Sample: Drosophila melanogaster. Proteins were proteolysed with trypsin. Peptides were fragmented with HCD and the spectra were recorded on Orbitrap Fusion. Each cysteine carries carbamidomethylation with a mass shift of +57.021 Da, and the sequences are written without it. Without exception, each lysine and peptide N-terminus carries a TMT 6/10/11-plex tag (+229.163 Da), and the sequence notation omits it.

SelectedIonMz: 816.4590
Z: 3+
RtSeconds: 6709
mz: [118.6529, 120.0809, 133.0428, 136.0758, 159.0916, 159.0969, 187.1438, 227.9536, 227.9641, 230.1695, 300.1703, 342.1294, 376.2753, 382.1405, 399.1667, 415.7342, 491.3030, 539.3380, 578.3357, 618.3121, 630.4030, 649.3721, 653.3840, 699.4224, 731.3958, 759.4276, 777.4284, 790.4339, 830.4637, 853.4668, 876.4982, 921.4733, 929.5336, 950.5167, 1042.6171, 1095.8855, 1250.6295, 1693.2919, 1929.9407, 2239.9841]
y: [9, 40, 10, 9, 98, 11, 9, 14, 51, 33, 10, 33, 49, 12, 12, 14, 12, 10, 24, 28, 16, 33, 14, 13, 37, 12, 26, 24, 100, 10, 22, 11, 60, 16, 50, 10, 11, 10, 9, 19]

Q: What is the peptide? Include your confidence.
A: MQEIVVLWETLVQASDK - very strong

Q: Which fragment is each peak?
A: 159.0916 -> imm. W | 230.1695 -> cleaved tag | 300.1703 -> internal-LW | 376.2753 -> y(1) | 491.3030 -> y(2) | 578.3357 -> y(3) | 618.3121 -> b(3) | 649.3721 -> y(4) | 731.3958 -> b(4) | 759.4276 -> y(5)-18 | 777.4284 -> y(5) | 830.4637 -> b(5) | 876.4982 -> y(6) | 929.5336 -> b(6) | 1042.6171 -> b(7)

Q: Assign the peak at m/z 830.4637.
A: The peak at m/z 830.4637 is the ion b(5), which here means the first 5 residues (MQEIV), charge 1+.